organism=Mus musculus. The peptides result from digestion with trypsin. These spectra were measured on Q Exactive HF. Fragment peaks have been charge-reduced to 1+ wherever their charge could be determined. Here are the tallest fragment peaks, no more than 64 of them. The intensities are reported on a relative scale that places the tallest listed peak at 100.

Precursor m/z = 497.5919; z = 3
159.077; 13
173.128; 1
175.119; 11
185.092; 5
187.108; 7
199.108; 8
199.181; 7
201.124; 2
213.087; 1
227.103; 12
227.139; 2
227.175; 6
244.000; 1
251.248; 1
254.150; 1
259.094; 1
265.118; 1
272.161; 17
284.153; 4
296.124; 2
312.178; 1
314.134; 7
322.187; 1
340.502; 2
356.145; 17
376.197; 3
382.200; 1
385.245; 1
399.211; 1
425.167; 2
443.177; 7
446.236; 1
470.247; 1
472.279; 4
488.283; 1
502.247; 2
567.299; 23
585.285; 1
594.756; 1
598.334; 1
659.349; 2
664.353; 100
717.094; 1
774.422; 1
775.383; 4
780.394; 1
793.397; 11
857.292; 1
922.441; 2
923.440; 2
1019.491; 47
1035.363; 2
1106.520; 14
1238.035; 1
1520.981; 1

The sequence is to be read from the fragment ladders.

With m/z 497.5919 and charge 3+, the precursor has a neutral mass of 1489.754 Da.

y ladder from the C-terminus, baseline water + proton = 19.018:
y1 175.119: +156.101 = R
y2 312.178: +137.059 = H
y3 399.211: +87.033 = S
y4 470.247: +71.036 = A
y5 567.299: +97.052 = P
y6 664.353: +97.054 = P
y7 793.397: +129.044 = E
y8 922.441: +129.044 = E
y9 1019.491: +97.050 = P
y10 1106.520: +87.029 = S
MH+ minus the last y ion: 384.24 = an unassigned stretch

b ladder, read from the N-terminal end, beginning with a proton (1.007):
b2 159.077: +158.070 = a gap that fits A + S, or G + T (order open)
b3 272.161: +113.084 = L/I
b4 385.245: +113.084 = L/I
b5 472.279: +87.034 = S

These steps get as far as (158.070 Da)LLSPEEPPASHR, leaving the gaps open. L stands for leucine or isoleucine, which have the same mass.

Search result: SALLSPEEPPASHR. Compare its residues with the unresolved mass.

158.070 = SA (calculated 158.069)
Peptide mass: 1489.753 Da (calculated).

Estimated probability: 99%
Peak annotations:
| m/z | ion |
|---|---|
| 159.08 | b(2) |
| 173.13 | internal-LS-CO |
| 175.12 | y(1) |
| 185.09 | internal-SP |
| 199.11 | internal-PE-CO |
| 199.18 | internal-LL-CO |
| 201.12 | internal-LS |
| 227.10 | internal-PE |
| 227.18 | internal-LL |
| 254.15 | b(3)-H2O |
| 259.09 | internal-EE |
| 272.16 | b(3) |
| 284.15 | y(5)^2+ |
| 296.12 | internal-SPE-H2O |
| 312.18 | y(2) |
| 314.13 | internal-SPE |
| 356.15 | internal-PEE |
| 385.25 | b(4) |
| 399.21 | y(3) |
| 443.18 | internal-SPEE |
| 470.25 | y(4) |
| 472.28 | b(5) |
| 567.30 | y(5) |
| 664.35 | y(6) |
| 775.38 | y(7)-H2O |
| 793.40 | y(7) |
| 922.44 | y(8) |
| 923.44 | y(8) M+1 |
| 1019.49 | y(9) |
| 1106.52 | y(10) |